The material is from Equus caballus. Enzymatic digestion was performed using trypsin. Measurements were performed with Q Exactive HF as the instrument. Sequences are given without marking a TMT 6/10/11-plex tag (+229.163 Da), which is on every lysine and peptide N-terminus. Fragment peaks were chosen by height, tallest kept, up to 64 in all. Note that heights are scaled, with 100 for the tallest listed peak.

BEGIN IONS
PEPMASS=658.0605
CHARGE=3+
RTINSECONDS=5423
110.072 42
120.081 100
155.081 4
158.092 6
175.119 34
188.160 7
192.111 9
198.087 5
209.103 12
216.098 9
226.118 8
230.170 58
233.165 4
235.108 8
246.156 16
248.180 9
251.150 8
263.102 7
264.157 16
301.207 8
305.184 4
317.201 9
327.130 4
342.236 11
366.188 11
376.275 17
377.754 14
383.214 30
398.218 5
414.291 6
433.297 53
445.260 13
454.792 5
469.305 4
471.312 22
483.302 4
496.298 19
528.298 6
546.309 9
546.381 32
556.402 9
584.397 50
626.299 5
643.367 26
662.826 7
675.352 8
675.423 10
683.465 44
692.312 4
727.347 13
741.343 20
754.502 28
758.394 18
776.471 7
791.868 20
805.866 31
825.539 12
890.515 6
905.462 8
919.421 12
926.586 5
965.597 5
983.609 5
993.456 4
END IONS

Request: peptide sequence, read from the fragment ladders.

The neutral mass calculated from the precursor m/z 658.0605 and charge 3+ is 1971.160 Da.

Here is the y series, read from the C-terminus and starting from water plus a proton (19.018):
y1 376.275: +357.257 = K(+229.16)
y2 433.297: +57.022 = G
y3 546.381: +113.084 = L/I
y4 675.423: +129.042 = E
y5 776.471: +101.048 = T
y6 890.515: +114.044 = N
MH+ - last y ion: 1081.65 = an unread stretch

b series, reading in from the N-terminus, initial value a proton (1.007):
b1 301.207: +300.200 = A with the terminal +229.16
b2 414.291: +113.084 = L/I
b3 471.312: +57.021 = G
b4 584.397: +113.085 = L/I
b5 683.465: +99.068 = V
b6 754.502: +71.037 = A
b7 825.539: +71.037 = A
b8 926.586: +101.047 = T
b9 983.609: +57.023 = G

Joining the ladders at b 983.609 and y 890.515: 99.05 = V

The spectrum is assigned to ALGIVAATGVNTEIGK, calculated mass 1971.177 Da. The mass differences alone cannot distinguish L from I.

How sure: almost certain, 99%
Peak identities: [(376.28, "y1"), (433.30, "y2"), (546.38, "y3"), (675.42, "y4"), (776.47, "y5"), (890.52, "y6"), (301.21, "b1"), (414.29, "b2"), (471.31, "b3"), (584.40, "b4"), (683.47, "b5"), (754.50, "b6"), (825.54, "b7"), (926.59, "b8"), (983.61, "b9"), (965.60, "b9-H2O"), (556.40, "a4"), (230.17, "whole tag")]